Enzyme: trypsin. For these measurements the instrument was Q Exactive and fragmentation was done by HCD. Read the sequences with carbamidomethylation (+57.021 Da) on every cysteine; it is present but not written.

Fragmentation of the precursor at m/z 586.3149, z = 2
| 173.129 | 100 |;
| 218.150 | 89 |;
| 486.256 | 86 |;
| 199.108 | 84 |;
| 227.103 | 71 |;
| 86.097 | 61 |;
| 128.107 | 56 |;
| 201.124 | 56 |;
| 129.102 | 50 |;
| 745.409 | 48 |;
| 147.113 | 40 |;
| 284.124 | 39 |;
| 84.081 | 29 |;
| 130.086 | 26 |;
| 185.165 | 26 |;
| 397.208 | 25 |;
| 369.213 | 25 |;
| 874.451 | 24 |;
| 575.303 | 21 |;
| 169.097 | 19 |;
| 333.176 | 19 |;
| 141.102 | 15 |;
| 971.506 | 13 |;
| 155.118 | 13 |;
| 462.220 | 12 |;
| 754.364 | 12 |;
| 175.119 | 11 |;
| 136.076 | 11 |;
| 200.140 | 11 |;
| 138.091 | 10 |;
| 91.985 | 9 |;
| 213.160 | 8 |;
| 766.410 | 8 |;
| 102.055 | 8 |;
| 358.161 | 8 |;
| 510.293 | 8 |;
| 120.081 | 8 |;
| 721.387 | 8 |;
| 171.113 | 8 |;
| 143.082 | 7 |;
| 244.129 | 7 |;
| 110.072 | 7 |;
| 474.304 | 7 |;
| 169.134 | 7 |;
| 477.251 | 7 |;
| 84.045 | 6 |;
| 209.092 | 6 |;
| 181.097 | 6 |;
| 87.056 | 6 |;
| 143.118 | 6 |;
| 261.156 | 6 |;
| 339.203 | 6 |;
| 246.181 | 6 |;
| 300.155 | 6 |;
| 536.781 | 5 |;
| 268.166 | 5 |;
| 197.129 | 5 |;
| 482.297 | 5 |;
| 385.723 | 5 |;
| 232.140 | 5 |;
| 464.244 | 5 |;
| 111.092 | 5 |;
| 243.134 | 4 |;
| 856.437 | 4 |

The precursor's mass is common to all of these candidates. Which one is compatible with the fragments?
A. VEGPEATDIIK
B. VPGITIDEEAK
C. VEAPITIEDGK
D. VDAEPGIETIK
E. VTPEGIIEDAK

VTPEGIIEDAK, candidate E. The counts of b and y ions that match are 2 for A, 4 for B, 5 for C, 2 for D and 11 for E.

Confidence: confident, 99%
Interpreted peaks: imm. E-H2O (84.05) | imm. K-NH3 (84.08) | imm. L/I (86.10) | imm. E (102.06) | y1-H2O (129.10) | y1-NH3 (130.09) | int. GI-CO (143.12) | y1 (147.11) | int. GI (171.11) | a2 (173.13) | int. TP-H2O (181.10) | int. TP (199.11) | y2-H2O (200.14) | b2 (201.12) | int. PE-H2O (209.09) | y2 (218.15) | int. PE (227.10) | int. IE (243.13) | int. PEG (284.12) | int. EGI (300.16) | y3 (333.18) | int. IED (358.16) | int. PEGI (397.21) | y4 (462.22) | y9-H2O²⁺ (477.25) | y9²⁺ (486.26) | int. PEGII (510.29) | y10²⁺ (536.78) | y5 (575.30) | y7 (745.41) | y8-H2O (856.44) | y8 (874.45) | y9 (971.51)